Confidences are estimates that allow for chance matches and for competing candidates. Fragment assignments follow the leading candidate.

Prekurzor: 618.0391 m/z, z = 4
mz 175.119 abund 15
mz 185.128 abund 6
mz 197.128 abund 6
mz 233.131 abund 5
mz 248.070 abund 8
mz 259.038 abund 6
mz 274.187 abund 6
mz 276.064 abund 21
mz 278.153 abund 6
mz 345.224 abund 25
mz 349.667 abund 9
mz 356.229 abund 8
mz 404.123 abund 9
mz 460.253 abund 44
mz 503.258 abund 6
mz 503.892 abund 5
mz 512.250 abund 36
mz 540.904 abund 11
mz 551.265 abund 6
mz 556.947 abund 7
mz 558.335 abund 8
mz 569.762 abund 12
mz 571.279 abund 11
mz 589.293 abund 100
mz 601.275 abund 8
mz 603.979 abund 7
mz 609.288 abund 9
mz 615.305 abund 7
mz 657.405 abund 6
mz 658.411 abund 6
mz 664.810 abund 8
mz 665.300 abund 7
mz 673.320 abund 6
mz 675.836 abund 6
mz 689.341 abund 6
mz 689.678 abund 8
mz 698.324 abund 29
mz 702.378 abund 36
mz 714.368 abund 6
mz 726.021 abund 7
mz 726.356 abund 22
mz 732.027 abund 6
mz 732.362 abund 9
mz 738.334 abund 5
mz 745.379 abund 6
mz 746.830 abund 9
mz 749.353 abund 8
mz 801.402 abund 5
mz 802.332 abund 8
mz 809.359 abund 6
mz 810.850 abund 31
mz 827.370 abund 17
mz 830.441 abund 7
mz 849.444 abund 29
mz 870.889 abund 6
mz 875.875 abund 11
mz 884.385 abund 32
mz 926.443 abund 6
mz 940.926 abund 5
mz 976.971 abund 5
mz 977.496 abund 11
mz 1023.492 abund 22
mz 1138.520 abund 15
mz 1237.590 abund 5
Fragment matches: 175.119 -> y1, 248.070 -> a2, 274.187 -> y2, 276.064 -> b2, 345.224 -> y3, 404.123 -> b3, 460.253 -> y4, 540.904 -> b13+++, 571.279 -> y5-H2O, 589.293 -> y5, 689.341 -> y17+++, 689.678 -> y17+++ 13C, 702.378 -> y6, 732.027 -> y18+++, 732.362 -> y18+++ 13C, 802.332 -> b13-NH3++, 810.850 -> b13++, 849.444 -> y7, 875.875 -> b14-NH3++, 884.385 -> b14++, 940.926 -> b15++, 976.971 -> y16++, 977.496 -> y8
Peptide candidates:
- DC[+57.0215]QLNAHKD[-18.0106]HQYQFLEDAVR: moderate

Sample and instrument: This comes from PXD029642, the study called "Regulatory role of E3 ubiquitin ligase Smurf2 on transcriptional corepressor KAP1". The sample originates from Homo sapiens. Sample conditions: strain: HEK293T; material: cells; genotype: FLAG-KAP1 overexpression. The proteins underwent trypsin digestion. Fragmentation: HCD; instrument: Q Exactive.